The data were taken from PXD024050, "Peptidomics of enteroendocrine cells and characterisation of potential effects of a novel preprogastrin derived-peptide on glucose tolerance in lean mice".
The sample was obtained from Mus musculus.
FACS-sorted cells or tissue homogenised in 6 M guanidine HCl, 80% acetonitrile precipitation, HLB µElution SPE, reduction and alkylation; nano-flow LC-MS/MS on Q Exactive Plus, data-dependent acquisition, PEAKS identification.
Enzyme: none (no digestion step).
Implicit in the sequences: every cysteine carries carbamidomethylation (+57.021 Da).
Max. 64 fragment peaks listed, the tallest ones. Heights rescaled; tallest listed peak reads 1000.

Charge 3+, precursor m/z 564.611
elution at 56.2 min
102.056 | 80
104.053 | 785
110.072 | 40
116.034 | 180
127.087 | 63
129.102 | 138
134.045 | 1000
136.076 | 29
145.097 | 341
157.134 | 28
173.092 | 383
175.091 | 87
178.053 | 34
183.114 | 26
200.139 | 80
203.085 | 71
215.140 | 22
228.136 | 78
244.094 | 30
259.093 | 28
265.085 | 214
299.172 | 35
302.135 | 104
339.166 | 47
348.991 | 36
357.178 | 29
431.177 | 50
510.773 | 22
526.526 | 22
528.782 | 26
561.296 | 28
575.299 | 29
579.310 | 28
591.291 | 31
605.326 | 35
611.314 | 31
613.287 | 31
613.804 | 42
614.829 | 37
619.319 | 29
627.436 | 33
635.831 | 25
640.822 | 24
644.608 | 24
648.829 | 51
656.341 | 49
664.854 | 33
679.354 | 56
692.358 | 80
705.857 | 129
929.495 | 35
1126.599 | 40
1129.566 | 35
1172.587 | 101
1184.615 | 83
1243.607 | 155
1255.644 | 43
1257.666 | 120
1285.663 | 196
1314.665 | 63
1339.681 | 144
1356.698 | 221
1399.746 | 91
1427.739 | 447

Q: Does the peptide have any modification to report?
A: The answer is no.

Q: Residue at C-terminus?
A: D (aspartate).

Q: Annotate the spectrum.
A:
m/z 134.045: y1 +D
m/z 265.085: y2 +M
m/z 173.092: b2 +TA
m/z 302.135: b3 +E
m/z 431.177: b4 +E
m/z 929.495: b8
m/z 1172.587: b10 +EN
m/z 1285.663: b11 +L
m/z 1356.698: b12 +A
m/z 1427.739: b13 +A
m/z 116.034: y1-H2O
m/z 1339.681: b12-NH3
m/z 705.857: b13-NH3(2+)
m/z 145.097: a2
m/z 1257.666: a11
m/z 1399.746: a13
m/z 175.091: int AM-CO
m/z 200.139: int NL-CO
m/z 203.085: int AM
m/z 228.136: int NL
m/z 244.094: int EN
m/z 259.093: int EE
m/z 299.172: int NLA
m/z 339.166: int LEN-H2O
m/z 357.178: int LEN
m/z 102.056: imm. E
m/z 104.053: imm. M

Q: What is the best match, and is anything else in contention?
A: TAEEKKELENLAAMD (confidence 99%)

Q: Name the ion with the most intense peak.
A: The identity of the m/z 134.045 peak is y1: the last residue (D), charge 1+.

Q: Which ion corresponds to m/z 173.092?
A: The peak at m/z 173.092 is assigned to b2, which represents the first 2 residues (TA), charge 1+.

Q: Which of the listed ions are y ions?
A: y1 and y2.